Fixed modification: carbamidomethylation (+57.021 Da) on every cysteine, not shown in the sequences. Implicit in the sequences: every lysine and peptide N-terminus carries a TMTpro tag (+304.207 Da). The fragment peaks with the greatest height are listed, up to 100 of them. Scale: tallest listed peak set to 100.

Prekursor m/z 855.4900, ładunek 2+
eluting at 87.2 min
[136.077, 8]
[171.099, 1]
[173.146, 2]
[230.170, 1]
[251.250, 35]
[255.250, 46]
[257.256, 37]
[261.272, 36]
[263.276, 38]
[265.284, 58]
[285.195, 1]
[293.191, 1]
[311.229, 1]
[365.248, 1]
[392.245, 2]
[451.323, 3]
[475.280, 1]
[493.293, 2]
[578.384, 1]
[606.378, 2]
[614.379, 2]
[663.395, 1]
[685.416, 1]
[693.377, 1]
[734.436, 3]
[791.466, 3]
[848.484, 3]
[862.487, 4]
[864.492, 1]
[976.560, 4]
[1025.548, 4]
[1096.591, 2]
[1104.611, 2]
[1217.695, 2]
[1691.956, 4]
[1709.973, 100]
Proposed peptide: STIGAGAYAYK (probable)
PTMs: only the fixed ones
Calculated monoisotopic mass: 1708.9645 Da
Bond coverage: 10 of 10
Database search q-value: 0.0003
Precursor neutral mass: 1708.965 Da
Peak identities:
m/z 451.323: y1 +K
m/z 614.379: y2 +Y
m/z 685.416: y3 +A
m/z 848.484: y4 +Y
m/z 976.560: y6 +GA
m/z 1104.611: y8 +GA
m/z 1217.695: y9 +I
m/z 392.245: b1 +S
m/z 493.293: b2 +T
m/z 606.378: b3 +I
m/z 663.395: b4 +G
m/z 734.436: b5 +A
m/z 791.466: b6 +G
m/z 862.487: b7 +A
m/z 1025.548: b8 +Y
m/z 1096.591: b9 +A
m/z 475.280: b2-H2O
m/z 578.384: a3
m/z 1709.973: precursor
m/z 136.077: imm(Y)

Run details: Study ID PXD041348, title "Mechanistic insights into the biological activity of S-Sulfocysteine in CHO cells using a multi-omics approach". Sample species: Cricetulus griseus. Recorded for this sample: run type: fraction series; strain: CHO-K1 GS; material: cells; extract: tryptic peptides, high pH reversed-phase fraction; fraction: fraction 3. Proteins were cut into peptides with trypsin. Instrument of acquisition: timsTOF Pro.